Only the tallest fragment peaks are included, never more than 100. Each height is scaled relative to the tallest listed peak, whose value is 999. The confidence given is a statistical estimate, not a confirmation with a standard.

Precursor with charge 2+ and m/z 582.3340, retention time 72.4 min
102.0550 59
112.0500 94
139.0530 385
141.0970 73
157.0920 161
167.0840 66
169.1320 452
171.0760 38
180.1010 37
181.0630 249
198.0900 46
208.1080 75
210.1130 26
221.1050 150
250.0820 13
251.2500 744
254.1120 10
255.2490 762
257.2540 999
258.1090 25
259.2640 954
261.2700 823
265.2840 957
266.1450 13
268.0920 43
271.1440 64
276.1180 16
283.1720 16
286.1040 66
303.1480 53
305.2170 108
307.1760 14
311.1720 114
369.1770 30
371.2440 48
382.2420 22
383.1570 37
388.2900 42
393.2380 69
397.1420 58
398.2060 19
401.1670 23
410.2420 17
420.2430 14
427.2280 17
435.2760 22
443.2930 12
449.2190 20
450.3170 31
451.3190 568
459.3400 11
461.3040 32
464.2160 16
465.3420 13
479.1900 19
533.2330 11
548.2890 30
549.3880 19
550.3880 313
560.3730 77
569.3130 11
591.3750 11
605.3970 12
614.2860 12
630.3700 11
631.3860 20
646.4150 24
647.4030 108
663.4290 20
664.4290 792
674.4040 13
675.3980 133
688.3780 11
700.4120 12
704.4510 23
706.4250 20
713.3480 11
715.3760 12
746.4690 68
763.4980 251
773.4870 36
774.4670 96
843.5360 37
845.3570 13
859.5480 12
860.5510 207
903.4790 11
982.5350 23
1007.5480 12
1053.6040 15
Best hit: [Acetyl]-SSSPVNVK[TMTpro]
Certainty: secure
PTMs: acetylation on the N-terminus and a TMTpro tag on K8; Theoretical neutral mass: 1162.6518 Da; Explained intensity: 24%; Protein's organism: Cricetulus griseus; Order not fixed by the main ion series: S1-S3
Peak annotations: y_1+ (451.3190), y_2+ (550.3880), y_3+ (664.4290), y_4+ (763.4980), y_5+ (860.5510), b_4+ (401.1670), b_7+ (713.3480), y_3-NH3+ (647.4030), y_4-NH3+ (746.4690), b_3-H2O+ (286.1040), b_4-H2O+ (383.1570), a_1+ (102.0550), a_3+ (276.1180), internal PVN (311.1720), internal SPVN (398.2060), internal PVNV (410.2420)

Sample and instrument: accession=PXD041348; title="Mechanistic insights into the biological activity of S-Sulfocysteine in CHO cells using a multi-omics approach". The biological source of the sample is Cricetulus griseus. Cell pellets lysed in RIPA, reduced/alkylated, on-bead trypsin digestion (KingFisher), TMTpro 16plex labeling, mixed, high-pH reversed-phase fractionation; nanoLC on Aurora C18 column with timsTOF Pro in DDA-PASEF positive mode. Recorded for this sample: run type: fraction series; strain: CHO-K1 GS; material: cells; extract: tryptic peptides, high pH reversed-phase fraction; fraction: fraction 2. Digestion was done with trypsin. What were the spectra measured on? timsTOF Pro.